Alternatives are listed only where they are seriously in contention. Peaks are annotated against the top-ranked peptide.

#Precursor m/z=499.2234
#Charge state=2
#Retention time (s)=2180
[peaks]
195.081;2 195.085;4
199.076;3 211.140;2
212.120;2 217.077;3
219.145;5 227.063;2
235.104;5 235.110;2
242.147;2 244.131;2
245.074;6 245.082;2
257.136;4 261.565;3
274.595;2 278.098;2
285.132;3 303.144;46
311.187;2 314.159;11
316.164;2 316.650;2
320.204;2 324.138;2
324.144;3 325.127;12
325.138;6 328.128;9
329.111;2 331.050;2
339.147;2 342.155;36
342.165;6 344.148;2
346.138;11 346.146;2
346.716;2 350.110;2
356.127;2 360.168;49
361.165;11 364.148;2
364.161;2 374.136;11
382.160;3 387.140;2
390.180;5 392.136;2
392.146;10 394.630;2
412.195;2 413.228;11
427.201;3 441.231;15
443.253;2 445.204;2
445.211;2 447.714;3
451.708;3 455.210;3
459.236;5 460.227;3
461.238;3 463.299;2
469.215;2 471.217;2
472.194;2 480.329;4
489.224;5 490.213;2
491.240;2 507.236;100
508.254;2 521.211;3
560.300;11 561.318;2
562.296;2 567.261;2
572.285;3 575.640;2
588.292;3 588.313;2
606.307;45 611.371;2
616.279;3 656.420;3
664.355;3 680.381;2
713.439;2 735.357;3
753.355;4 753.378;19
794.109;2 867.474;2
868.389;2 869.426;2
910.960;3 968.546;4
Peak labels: 303.14: y2 +HF | 360.17: y3 +G | 507.24: y4 +F | 606.31: y5 +V | 753.38: y6 +F | 868.39: y7 +D | 245.07: b2 +ED | 392.15: b3 +F | 342.16: y3-18 | 489.22: y4-18 | 227.06: b2-18 | 374.14: b3-18 | 364.15: a3 | 490.21: prec-18^2
Match: EDFVFGHF (confidence 0.99)
Mods: none
Molecular formula: C49H60N10O13
Calculated mass: 996.4341 Da
Precursor mass error: -1.9 ppm
Bonds covered: 6 of 7
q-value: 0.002
Species: Mus musculus

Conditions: This sample is of Mus musculus origin. Experimental condition: material: plasma; extract: endogenous peptide extract. The peptides were analyzed without enzymatic digestion. MS instrument: timsTOF HT.